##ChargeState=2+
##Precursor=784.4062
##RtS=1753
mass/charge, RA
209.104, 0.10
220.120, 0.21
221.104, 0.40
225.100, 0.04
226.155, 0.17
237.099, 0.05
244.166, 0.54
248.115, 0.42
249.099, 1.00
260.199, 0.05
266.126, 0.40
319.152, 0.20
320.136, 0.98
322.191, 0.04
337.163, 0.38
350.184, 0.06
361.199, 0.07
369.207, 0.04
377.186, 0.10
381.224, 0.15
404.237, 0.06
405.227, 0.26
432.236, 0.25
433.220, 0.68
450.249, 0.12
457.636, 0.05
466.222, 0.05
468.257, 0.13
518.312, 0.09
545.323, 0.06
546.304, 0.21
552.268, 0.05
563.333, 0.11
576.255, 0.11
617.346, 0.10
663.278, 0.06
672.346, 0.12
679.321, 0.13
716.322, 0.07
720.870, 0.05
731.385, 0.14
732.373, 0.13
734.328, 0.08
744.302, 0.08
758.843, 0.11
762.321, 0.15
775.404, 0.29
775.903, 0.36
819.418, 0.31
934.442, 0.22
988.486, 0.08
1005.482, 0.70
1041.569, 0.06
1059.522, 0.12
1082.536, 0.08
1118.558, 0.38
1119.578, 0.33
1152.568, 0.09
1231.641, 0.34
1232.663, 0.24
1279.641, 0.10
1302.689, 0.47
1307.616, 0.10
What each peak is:
y2 +PK 244.17
y3 +H 381.22
y4 +S 468.26
y6 +GF 672.35
y7 +F 819.42
y8 +D 934.44
y9 +A 1005.48
y10 +I 1118.56
y11 +L 1231.64
y12 +A 1302.69
b2 +QH 266.13
b3 +A 337.16
b4 +L 450.25
b5 +I 563.33
y2-H2O 226.16
b2-H2O 248.12
b2-NH3 249.10
b3-H2O 319.15
b3-NH3 320.14
b4-H2O 432.24
b4-NH3 433.22
b5-H2O 545.32
b5-NH3 546.30
b6-NH3 617.35
b7-H2O 731.39
b7-NH3 732.37
b10-H2O 1082.54
b12-NH3 1307.62
precursor-H2O++ 775.40
internal-HA 209.10
internal-SH 225.10
internal-HAL 322.19
precursor-H2O++ 13C 775.90
Candidate: QHALIADFGFSHPK 0.99
Formula: C73H106N20O19 | Error: +2.3 ppm | Intensity explained: 74% | Backbone bonds with an ion: 10 of 13

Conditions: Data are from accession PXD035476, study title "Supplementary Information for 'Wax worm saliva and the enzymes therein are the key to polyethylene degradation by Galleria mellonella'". Derived from Galleria mellonella. Saliva diluted in Tris-Cl/NaCl/DTT/glycerol buffer; tryptic peptides separated on Easy-nLC 1000 with PepMap C18 (15 cm), 60 min gradient; Q Exactive HF, data-dependent top-15 HCD, positive mode; Sequest/Proteome Discoverer search. Conditions of this sample: material: saliva; time: larva; medium: beeswax. Enzymatic digestion was performed using trypsin. Acquired on Q Exactive HF.